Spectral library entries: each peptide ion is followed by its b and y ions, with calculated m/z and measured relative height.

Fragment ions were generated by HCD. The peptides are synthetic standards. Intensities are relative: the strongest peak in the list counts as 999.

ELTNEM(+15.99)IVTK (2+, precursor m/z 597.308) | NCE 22
147.113 323 y1
243.134 447 b2
248.160 882 y2
344.182 101 b3
347.229 374 y3
368.699 12 y6++
425.721 190 y7++
458.225 29 b4
460.313 193 y4
476.244 999 y8++
532.786 107 y9++
587.267 39 b5
607.348 414 y5
734.303 24 b6
736.391 441 y6
847.387 43 b7
850.434 586 y7
946.455 67 b8
951.482 984 y8
1047.503 35 b9
1064.566 18 y9

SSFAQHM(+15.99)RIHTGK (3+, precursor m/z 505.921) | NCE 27
147.113 40 y1
175.071 257 b2
204.134 36 y2
305.182 57 y3
322.140 53 b3
356.217 11 y6++
393.177 26 b4
429.734 70 y7++
442.241 59 y4
481.219 13 b8++
498.264 155 y8++
537.761 17 b9++
555.325 17 y5
562.293 181 y9++
597.812 603 y10++
606.291 46 b10++
656.814 26 b11++
658.294 17 b6
671.346 999 y11++
685.325 82 b12++
714.862 201 y12++
995.520 10 y8

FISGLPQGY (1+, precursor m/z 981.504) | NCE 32
182.081 47 y1
239.103 9 y2
261.160 74 b2
348.192 16 b3
367.161 129 y3
405.213 158 b4
464.214 999 y4
518.297 31 b5
577.298 28 y5
615.350 4 b6
721.352 2 y7
743.409 3 b7
800.430 2 b8

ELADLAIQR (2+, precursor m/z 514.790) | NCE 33
175.119 242 y1
243.134 164 b2
300.695 20 y5++
303.178 207 y2
314.171 16 b3
416.262 446 y3
429.198 39 b4
487.299 860 y4
600.383 615 y5
715.410 650 y6
786.447 999 y7
899.531 30 y8

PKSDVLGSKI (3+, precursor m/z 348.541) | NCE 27
132.102 20 y1
157.097 4 b3++
174.118 5 y3++
202.629 13 y4++
214.611 260 b4++
226.155 141 b2
259.171 58 y5++
260.197 281 y2
264.145 68 b5++
313.187 42 b3
347.229 102 y3
404.250 999 y4
428.214 362 b4
473.782 6 y9++
517.334 231 y5
527.282 350 b5
616.403 9 y6
640.366 6 b6
784.420 5 b8
818.462 4 y8

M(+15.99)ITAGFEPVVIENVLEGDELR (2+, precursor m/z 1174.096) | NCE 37
175.119 255 y1
261.127 542 b2
288.203 333 y2
362.174 338 b3
417.246 487 y3
490.233 86 b5
532.273 62 y4
589.294 492 y5
718.337 157 y6
831.421 233 y7
930.489 121 y8
1044.532 271 y9
1173.575 292 y10
1286.659 357 y11
1385.727 181 y12
1484.796 76 y13
1581.848 999 y14
1710.891 187 y15